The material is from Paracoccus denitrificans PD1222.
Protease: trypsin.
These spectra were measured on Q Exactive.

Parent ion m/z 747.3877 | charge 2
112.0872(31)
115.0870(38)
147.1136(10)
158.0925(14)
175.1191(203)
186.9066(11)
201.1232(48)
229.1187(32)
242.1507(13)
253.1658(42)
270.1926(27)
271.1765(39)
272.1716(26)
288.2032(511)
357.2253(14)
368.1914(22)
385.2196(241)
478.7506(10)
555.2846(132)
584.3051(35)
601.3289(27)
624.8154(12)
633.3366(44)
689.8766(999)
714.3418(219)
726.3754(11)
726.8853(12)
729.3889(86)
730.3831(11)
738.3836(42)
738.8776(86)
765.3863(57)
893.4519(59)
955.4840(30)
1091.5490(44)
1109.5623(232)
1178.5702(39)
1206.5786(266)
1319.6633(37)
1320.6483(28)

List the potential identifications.
DLRPGPEGAPSEIR
Est. probability: 99%
Could also be: none

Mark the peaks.
175.1191 is y(1); 288.2032 is y(2); 601.3289 is y(5); 729.3889 is y(7); 955.4840 is y(9); 1109.5623 is y(11); 555.2846 is y(11)^2+; 633.3366 is y(12)^2+; 689.8766 is y(13)^2+; 229.1187 is b(2); 385.2196 is b(3); 765.3863 is b(7); 893.4519 is b(9); 1206.5786 is b(12); 1319.6633 is b(13); 158.0925 is y(1)-NH3; 270.1926 is y(2)-H2O; 271.1765 is y(2)-NH3; 584.3051 is y(5)-NH3; 1091.5490 is y(11)-H2O; 624.8154 is y(12)-NH3^2+; 368.1914 is b(3)-NH3; 201.1232 is a(2); 357.2253 is a(3); 738.3836 is prec-H2O^2+; 738.8776 is prec-NH3^2+; 112.0872 is imm(R-NH3)

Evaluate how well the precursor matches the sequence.
By calculation the m/z is 747.3890, which means an error of -1.7 ppm.